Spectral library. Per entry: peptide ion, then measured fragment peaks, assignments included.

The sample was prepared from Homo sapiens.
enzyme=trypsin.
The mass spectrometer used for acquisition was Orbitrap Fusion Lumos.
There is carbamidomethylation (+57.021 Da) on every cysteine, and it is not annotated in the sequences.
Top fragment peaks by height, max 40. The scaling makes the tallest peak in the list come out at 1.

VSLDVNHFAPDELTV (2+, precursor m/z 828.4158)
-----
[983.491] 1.000 "b9"
[1324.612] 0.632 "b12"
[219.133] 0.610 "y2"
[342.130] 0.444 "internal-PDE"
[912.453] 0.344 "b8"
[884.444] 0.269
[213.087] 0.250 "internal-PD"
[765.391] 0.232 "b7"
[201.123] 0.208 "y2-H2O"
[1195.562] 0.196 "b11"
[455.215] 0.195 "internal-PDEL"
[173.128] 0.170
[737.394] 0.165 "a7"
[1059.569] 0.165
[1438.721] 0.160
[684.306] 0.157
[568.273] 0.151
[215.139] 0.137 "internal-LT"
[1196.589] 0.130
[175.119] 0.128
[966.472] 0.128 "b9-NH3"
[1437.701] 0.119 "b13"
[1138.505] 0.115
[955.477] 0.103
[1225.536] 0.099
[551.174] 0.097
[529.556] 0.096
[1091.940] 0.096
[556.250] 0.094
[339.162] 0.092
[470.215] 0.088 "internal-NHFA"
[268.164] 0.087
[662.830] 0.086
[415.215] 0.085 "b4"
[475.116] 0.084
[324.121] 0.082
[295.739] 0.080
[282.183] 0.075 "b3-H2O"
[245.074] 0.074 "internal-DE"
[180.844] 0.070
-----
Posterior probability: 99%

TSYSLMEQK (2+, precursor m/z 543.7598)
-----
[735.371] 1.000 "y6"
[136.075] 0.997 "immonium Y"
[284.197] 0.997
[898.434] 0.892 "y7"
[161.092] 0.710 "a2"
[260.197] 0.632
[189.087] 0.497 "b2"
[535.256] 0.423 "y4"
[648.339] 0.379 "y5"
[147.112] 0.277 "y1"
[373.281] 0.274
[223.108] 0.267 "internal-SY-CO"
[275.172] 0.235 "y2"
[129.102] 0.219 "y1-H2O"
[985.465] 0.211 "y8"
[386.204] 0.200 "y3-H2O"
[258.145] 0.197 "y2-NH3"
[143.117] 0.191
[404.215] 0.175 "y3"
[334.140] 0.166 "b3-H2O"
[116.070] 0.151
[143.081] 0.144
[257.160] 0.139 "y2-H2O"
[397.281] 0.137
[767.412] 0.131
[201.123] 0.130 "internal-SL"
[149.160] 0.128
[251.103] 0.123 "internal-SY"
[175.119] 0.116
[120.080] 0.107
[310.176] 0.105
[825.374] 0.102
[239.176] 0.100
[149.122] 0.094
[130.086] 0.094 "y1-NH3"
[242.186] 0.093
[171.113] 0.091
[881.437] 0.089
[171.076] 0.077 "b2-H2O"
[940.396] 0.071
-----
Posterior probability: 99%

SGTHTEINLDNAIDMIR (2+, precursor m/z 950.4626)
-----
[1174.586] 1.000 "y10"
[1517.760] 0.808 "y13"
[1287.670] 0.677 "y11"
[1416.711] 0.657 "y12"
[832.433] 0.580 "y7"
[419.243] 0.565 "y3"
[941.958] 0.522 "p-NH3++"
[613.257] 0.476 "b6"
[383.166] 0.418 "b4"
[484.214] 0.400 "b5"
[941.459] 0.381 "p-H2O++"
[947.458] 0.365 "y8"
[595.247] 0.337 "b6-H2O"
[1060.543] 0.324 "y9"
[355.172] 0.288 "a4"
[726.340] 0.279 "b7"
[175.118] 0.253 "y1"
[239.113] 0.248 "internal-TH"
[827.913] 0.224 "y14++"
[819.408] 0.222 "y14-H2O++ M+1"
[466.203] 0.219 "b5-H2O"
[818.908] 0.185 "y14-H2O++"
[534.269] 0.171 "y4"
[337.161] 0.168
[365.156] 0.155 "b4-H2O"
[840.382] 0.149 "b8"
[932.950] 0.127
[1157.563] 0.113 "y10-NH3"
[456.219] 0.112 "a5"
[708.333] 0.110 "b7-H2O"
[1399.695] 0.107 "y12-NH3"
[1068.493] 0.102 "b10"
[1500.749] 0.091 "y13-H2O M+1"
[698.347] 0.090 "a7"
[932.454] 0.087
[585.262] 0.086 "a6"
[718.391] 0.085 "y6"
[1499.744] 0.080 "y13-H2O"
[577.239] 0.079
[1398.692] 0.076 "y12-H2O"
-----
Posterior probability: 99%